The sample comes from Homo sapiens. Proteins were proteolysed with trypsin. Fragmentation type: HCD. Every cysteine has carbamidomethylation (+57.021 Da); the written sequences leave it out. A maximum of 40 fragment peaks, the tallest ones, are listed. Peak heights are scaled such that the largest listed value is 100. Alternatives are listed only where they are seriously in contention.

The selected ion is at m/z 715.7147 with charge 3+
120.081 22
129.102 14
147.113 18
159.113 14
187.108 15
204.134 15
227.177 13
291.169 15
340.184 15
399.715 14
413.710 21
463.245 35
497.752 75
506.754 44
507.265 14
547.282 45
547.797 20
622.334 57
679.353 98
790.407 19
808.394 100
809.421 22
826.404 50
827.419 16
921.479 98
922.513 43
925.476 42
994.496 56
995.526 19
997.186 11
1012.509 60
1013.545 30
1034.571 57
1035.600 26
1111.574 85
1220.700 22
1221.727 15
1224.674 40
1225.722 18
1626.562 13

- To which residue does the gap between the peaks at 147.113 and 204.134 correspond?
  Peak-to-peak difference 57.021; matches glycine (G), residue mass 57.021.

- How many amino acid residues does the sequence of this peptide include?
  The peptide has 20 residues.

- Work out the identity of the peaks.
  147.113 y1 +K
204.134 y2 +G
291.169 y3 +S
622.334 y6 +PPH
679.353 y7 +G
340.184 y7²⁺
808.394 y8 +E
921.479 y9 +L
1034.571 y10 +L
826.404 b7
413.710 b7²⁺
925.476 b8 +V
463.245 b8²⁺
1012.509 b9 +S
506.754 b9²⁺
1111.574 b10 +V
1224.674 b11 +L
129.102 y1-H2O
187.108 y2-NH3
507.265 y5-H2O
994.496 b9-H2O
497.752 b9-H2O²⁺
547.282 b10-H2O²⁺
227.177 LL internal

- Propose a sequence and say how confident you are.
  [Acetyl]-NSDRTPLVSVLLEGPPHSGK, 99%

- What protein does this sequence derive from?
  Vesicle-fusing ATPase (NSF, P46459), residues 530 to 549.